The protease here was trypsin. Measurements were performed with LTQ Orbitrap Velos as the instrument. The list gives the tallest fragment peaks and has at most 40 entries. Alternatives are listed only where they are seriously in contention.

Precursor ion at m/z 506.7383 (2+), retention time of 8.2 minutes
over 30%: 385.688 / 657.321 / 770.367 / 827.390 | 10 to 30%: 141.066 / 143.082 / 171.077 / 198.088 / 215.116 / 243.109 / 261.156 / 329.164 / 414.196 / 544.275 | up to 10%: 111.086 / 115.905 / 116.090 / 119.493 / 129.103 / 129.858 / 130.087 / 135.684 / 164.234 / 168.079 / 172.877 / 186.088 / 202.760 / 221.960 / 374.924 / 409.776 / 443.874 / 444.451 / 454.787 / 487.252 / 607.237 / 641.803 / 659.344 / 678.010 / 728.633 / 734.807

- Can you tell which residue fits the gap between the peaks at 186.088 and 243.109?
  Observed 57.021, residue mass 57.021, matched to glycine (G).

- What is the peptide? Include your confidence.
  GGAGP[Oxidation]P[Oxidation]GPEGGK 0.90

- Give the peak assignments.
  261.156 -> y3, 487.252 -> y5, 544.275 -> y6, 657.321 -> y7, 329.164 -> y7(2+), 770.367 -> y8, 385.688 -> y8(2+), 827.390 -> y9, 414.196 -> y9(2+), 186.088 -> b3, 243.109 -> b4, 129.103 -> y1-H2O, 130.087 -> y1-NH3, 168.079 -> b3-H2O, 215.116 -> a4, 143.082 -> internal-GP[Oxidation]-CO, 171.077 -> internal-GP[Oxidation]